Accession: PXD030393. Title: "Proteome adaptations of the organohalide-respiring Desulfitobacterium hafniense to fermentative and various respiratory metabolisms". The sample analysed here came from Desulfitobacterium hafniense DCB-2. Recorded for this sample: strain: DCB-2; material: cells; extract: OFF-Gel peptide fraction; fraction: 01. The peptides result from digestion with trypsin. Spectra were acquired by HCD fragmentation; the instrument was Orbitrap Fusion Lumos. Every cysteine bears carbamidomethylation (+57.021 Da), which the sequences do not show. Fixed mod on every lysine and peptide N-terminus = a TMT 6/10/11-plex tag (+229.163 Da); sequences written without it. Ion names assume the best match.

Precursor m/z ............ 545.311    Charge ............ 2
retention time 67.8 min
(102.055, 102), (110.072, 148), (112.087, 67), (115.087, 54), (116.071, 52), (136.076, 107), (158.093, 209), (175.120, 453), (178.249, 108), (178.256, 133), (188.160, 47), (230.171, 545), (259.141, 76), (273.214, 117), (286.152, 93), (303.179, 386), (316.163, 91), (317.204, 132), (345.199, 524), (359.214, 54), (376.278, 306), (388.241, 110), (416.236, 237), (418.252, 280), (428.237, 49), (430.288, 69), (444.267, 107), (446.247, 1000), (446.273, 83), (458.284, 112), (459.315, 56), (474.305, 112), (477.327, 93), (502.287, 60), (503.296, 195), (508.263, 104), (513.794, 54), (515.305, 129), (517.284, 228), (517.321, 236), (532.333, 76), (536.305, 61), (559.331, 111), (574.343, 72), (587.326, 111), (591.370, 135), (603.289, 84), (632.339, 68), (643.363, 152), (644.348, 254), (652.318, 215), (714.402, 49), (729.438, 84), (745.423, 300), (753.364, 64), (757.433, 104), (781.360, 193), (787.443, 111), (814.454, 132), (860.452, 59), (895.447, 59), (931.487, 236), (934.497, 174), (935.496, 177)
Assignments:
  175.120 y1 +R
  446.273 y4 +LGT
  503.296 y5 +G
  632.339 y6 +E
  745.423 y7 +I
  345.199 b1 +D
  458.284 b2 +I
  587.326 b3 +E
  644.348 b4 +G
  757.433 b5 +L
  814.454 b6 +G
  158.093 y1-17
  259.141 y2-17
  316.163 y3-17
  317.204 a1
  430.288 a2
  559.331 a3
  729.438 a5
  536.305 parent-18(2+)
  102.055 immonium E
  112.087 immonium R-17
  230.171 cleaved tag
Candidate: DIEGLGTR, 0.99
Mods: only the fixed ones
Elemental formula: C43[13C]4H81N12[15N]O16
Calculated mass: 1088.6029 Da
Share of listed intensity explained: 38%
Backbone bonds with an ion: 7 of 7
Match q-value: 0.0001
Species: Desulfitobacterium hafniense
Neutral mass: 1088.607 Da
Residues the ladder does not order: none